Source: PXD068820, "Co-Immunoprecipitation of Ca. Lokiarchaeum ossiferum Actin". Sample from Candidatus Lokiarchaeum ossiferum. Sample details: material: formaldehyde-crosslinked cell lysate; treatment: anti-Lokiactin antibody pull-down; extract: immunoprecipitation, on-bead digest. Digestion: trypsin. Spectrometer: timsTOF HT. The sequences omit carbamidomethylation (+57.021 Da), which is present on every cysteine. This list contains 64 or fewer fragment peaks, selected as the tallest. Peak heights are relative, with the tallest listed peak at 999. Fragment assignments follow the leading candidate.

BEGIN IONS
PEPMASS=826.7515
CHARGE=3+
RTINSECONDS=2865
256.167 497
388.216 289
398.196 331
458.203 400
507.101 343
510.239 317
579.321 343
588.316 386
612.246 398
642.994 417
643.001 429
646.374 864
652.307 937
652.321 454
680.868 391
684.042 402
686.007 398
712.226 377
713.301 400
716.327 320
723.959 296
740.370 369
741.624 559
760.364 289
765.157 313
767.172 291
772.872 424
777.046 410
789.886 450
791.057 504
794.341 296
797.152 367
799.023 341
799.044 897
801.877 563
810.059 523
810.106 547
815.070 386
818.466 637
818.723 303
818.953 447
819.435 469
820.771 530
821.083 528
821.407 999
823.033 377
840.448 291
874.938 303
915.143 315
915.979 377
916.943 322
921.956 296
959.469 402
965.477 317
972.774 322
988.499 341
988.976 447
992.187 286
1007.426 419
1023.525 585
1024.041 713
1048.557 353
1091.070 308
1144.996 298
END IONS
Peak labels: none made
Putative peptide: unassigned
Observed mass: 2477.233 Da